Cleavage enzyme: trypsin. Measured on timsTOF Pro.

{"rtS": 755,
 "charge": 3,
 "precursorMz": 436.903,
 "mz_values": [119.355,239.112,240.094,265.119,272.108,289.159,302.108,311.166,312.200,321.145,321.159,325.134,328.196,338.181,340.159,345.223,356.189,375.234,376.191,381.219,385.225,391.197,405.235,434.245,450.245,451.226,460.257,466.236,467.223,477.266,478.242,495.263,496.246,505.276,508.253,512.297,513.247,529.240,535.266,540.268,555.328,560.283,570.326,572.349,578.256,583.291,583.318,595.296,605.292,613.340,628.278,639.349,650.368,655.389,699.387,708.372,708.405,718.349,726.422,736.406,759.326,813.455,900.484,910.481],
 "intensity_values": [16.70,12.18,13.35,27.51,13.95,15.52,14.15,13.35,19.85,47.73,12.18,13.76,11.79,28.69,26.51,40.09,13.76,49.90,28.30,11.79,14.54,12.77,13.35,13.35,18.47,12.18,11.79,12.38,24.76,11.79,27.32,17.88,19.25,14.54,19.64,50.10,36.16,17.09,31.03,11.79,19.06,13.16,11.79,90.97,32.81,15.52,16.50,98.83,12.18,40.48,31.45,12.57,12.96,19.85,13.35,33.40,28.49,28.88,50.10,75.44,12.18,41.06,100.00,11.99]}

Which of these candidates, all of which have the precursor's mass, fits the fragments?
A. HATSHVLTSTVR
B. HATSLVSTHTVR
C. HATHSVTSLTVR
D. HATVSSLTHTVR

Choice D, HATVSSLTHTVR. Matched b and y ions per candidate: 1 for A, 3 for B, 1 for C and 8 for D.

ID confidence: 99%
Peak identities:
y8: 900.484
y4: 512.297
y6: 726.422
y3: 375.234
y7: 813.455
y5: 613.340
int. HTV: 338.181
y6-H2O: 708.405
b5-H2O: 478.242
int. THT: 340.159
b5: 496.246
y4-NH3: 495.263
b6: 583.291